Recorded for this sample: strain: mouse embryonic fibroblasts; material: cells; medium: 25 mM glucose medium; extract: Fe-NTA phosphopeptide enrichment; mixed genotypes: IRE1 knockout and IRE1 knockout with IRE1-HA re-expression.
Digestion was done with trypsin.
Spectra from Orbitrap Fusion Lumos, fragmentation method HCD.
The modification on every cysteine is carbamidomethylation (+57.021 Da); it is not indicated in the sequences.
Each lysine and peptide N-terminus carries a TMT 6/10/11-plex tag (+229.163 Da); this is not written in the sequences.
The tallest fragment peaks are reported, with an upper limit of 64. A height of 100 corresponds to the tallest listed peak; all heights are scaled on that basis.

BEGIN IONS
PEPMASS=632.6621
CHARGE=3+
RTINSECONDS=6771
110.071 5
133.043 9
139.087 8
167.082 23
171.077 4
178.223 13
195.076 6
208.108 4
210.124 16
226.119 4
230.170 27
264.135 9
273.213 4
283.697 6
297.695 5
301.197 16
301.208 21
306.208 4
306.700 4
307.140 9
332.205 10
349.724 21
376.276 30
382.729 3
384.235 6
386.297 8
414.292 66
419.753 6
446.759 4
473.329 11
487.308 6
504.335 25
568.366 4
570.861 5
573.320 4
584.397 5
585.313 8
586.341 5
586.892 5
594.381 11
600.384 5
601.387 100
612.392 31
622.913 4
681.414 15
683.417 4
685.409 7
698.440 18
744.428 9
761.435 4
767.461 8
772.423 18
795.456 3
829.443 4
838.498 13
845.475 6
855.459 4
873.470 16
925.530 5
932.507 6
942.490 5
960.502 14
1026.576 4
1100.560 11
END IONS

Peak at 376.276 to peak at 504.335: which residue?
The gap amounts to 128.059; the matching residue is glutamine (Q) at residue mass 128.059.

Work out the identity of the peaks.
imm. C(cam) (133.043) | int(PQ) (226.119) | intact tag (230.170) | a1 (273.213) | y3 2+ (301.197) | b1 (301.208) | y4 2+ (349.724) | y1 (376.276) | y5-H3PO4 2+ (384.235) | a2 (386.297) | b2 (414.292) | y6-H3PO4 2+ (419.753) | y2-NH3 (487.308) | y2 (504.335) | a4 (584.397) | b4-H2O (594.381) | y3 (601.387) | b4 (612.392) | y4-NH3 (681.414) | y4 (698.440) | a5 (744.428) | y5-H3PO4 (767.461) | b5 (772.423) | y6-H3PO4 (838.498) | a6 (845.475) | b6-H2O (855.459) | b6 (873.470) | y7-H3PO4 (925.530) | a7 (932.507) | b7-H2O (942.490) | b7 (960.502) | y8-H3PO4 (1026.576) | b9-H3PO4 (1100.560)

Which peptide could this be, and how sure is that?
  ALPTCTSAS[+79.9663]PPQK (99%)